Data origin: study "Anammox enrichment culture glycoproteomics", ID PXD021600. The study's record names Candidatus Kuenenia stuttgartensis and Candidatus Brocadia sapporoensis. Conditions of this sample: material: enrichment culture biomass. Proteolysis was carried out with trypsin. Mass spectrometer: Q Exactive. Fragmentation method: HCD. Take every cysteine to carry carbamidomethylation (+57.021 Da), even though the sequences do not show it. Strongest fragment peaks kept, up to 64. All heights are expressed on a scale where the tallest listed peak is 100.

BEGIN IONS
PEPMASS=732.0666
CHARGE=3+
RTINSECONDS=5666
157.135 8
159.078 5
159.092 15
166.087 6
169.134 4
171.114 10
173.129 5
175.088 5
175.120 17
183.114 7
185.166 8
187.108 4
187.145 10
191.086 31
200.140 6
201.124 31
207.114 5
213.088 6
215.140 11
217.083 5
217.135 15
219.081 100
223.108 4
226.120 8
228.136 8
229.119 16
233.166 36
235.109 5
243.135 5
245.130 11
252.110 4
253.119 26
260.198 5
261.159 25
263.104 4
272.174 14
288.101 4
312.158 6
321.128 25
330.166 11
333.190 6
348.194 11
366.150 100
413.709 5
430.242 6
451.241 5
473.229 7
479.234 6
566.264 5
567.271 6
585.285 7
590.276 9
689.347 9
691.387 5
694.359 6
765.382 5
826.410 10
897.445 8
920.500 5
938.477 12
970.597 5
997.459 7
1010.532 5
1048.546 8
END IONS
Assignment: LDTLNSLKDALLAHVAEENK
Reliability: fairly confident, 90%
Mods: none
Bonds covered: 8 of 19
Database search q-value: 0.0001
Species: Kuenenia stuttgartiensis
Stretches of unproven order: L1-D2, L4-L11, A16-E18, N19-K20
Ion assignments: 261.16 y2 | 590.28 y5 | 689.35 y6 | 826.41 y7 | 413.71 y7²⁺ | 897.45 y8 | 1010.53 y9 | 229.12 b2 | 330.17 b3 | 312.16 b3-H2O | 201.12 a2